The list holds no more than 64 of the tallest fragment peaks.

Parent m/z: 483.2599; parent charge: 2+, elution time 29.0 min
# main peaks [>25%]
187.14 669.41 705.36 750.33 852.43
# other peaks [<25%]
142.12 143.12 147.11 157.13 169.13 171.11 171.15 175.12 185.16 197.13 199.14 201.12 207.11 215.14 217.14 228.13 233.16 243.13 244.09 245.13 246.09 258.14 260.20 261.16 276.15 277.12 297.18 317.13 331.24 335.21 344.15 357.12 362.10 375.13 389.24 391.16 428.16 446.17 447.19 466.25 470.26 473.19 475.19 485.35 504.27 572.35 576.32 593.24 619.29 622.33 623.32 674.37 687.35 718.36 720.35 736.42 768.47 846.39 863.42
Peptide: IFENMAIK
Confidence: 0.99
Modifications: none; Calculated monoisotopic mass: 964.5052 Da; Explained intensity: 18%; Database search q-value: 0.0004; Order not fixed by the main ion series: N4-M5
Assignments: y7 at 852.43, y6 at 705.36, a2 at 233.16, y1 at 147.11, y5 at 576.32, y3 at 331.24, y6-H2O at 687.35, b2 at 261.16, y2 at 260.20

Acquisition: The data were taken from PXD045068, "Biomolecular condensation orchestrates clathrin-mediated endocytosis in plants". Sample source (organism): Arabidopsis thaliana. PSB-D Arabidopsis cell suspension cultures expressing AtEH1-linker-TurboID; biotinylated proteins streptavidin-enriched and digested; LC-MS/MS on Q Exactive; Mascot search; enrichment scored against unrelated-bait TurboID datasets. Conditions of this sample: strain: PSB-D; material: cell suspension culture. Digest: trypsin. Analysis was carried out on Q Exactive.